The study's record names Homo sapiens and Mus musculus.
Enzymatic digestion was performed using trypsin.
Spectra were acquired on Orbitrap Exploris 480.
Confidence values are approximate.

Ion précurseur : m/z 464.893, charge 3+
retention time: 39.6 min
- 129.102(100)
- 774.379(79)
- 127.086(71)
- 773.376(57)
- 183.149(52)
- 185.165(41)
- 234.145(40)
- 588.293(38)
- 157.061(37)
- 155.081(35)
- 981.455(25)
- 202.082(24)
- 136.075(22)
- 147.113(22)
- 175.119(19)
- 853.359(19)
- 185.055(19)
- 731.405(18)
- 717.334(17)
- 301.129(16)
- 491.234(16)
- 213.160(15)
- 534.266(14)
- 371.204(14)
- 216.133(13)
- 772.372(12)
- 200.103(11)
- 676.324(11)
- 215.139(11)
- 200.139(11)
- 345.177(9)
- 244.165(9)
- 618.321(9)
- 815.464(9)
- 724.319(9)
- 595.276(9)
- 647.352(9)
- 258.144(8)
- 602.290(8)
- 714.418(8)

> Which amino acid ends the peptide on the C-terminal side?
Lysine, written K.

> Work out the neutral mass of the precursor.
First m/z − 1.00728, then × 3: 1391.657 Da.

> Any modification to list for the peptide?
No modification to report.

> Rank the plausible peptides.
SNPIKEEMTESK - confident, 99%

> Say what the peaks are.
m/z 129.102: y1-18
m/z 147.113: y1
m/z 185.055: b2-17
m/z 202.082: b2
m/z 216.133: y2-18
m/z 234.145: y2
m/z 345.177: y3-18
m/z 491.234: y8^2
m/z 595.276: y5
m/z 724.319: y6
m/z 853.359: y7
m/z 981.455: y8

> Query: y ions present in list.
y1, y2, y5, y6, y7 and y8.